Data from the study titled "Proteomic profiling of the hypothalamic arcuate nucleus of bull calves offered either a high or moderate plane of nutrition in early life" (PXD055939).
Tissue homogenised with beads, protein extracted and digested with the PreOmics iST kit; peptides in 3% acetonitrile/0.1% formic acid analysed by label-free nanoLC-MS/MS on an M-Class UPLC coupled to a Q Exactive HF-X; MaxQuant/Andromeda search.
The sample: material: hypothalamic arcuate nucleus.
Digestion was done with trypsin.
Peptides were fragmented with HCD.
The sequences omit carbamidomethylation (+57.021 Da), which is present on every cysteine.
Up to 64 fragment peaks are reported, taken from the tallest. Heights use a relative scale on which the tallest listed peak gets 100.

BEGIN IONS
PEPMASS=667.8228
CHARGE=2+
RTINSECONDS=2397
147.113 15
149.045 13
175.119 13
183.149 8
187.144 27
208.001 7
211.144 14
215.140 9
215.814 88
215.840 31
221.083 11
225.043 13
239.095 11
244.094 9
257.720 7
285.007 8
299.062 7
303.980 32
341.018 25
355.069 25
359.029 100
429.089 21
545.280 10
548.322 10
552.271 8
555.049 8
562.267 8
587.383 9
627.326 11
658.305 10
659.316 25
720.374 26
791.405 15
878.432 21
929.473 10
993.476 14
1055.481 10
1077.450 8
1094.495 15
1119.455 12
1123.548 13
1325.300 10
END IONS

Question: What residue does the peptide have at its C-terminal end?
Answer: The residue is arginine (R).

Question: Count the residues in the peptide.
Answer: 13 amino acid residues.

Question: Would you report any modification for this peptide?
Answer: Yes, namely oxidation on M11.

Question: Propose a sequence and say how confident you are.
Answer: VGGQDSAGDLM(+15.99)IR, 0.99

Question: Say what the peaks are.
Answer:
- y1, 175.119
- y4, 548.322
- y10-H2O^2, 552.271
- parent-NH3^2, 659.316
- y6, 720.374
- y7, 791.405
- y8, 878.432
- y9-CH4SO, 929.473
- y9, 993.476